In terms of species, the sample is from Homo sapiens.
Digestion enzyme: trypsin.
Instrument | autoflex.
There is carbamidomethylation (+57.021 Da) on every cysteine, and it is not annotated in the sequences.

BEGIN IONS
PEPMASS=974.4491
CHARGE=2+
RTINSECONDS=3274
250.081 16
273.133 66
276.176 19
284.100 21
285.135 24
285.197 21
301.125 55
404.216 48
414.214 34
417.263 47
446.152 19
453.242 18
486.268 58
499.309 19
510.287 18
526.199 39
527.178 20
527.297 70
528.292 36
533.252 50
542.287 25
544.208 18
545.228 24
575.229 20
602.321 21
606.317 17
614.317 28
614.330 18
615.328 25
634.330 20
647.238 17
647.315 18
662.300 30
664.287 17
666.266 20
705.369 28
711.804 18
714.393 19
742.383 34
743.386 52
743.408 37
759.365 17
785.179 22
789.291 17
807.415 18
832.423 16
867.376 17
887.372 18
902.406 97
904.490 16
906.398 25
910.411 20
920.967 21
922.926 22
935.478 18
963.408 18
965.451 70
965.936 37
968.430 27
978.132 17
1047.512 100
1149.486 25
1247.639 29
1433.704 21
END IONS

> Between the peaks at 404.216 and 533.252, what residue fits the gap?
It works out to 129.036, which fits glutamate (E) (residue mass 129.043).

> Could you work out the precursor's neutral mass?
1946.884 Da, from (m/z − 1.00728) × 2.

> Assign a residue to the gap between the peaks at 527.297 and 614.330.
Peak-to-peak difference 87.033; matches serine (S), residue mass 87.032.

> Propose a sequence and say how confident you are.
* HYLLSQGWWDEEQEK (prob. 0.99)

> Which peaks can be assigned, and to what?
527.297 b4, 965.451 prec-H2O 2+, 273.133 a2, 301.125 b2, 533.252 y4, 404.216 y3, 965.936 prec-NH3 2+, 742.383 b6, 414.214 b3, 662.300 y5, 1149.486 y8, 714.393 a6, 614.330 b5, 963.408 y7

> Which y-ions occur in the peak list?
y3, y4, y5, y7 and y8.

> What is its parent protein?
2-oxoisovalerate dehydrogenase subunit alpha, mitochondrial (BCKDHA, P12694), residues 366 to 380.

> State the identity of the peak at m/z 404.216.
The signal at m/z 404.216 corresponds to y3, namely the last 3 residues (QEK), charge 1+.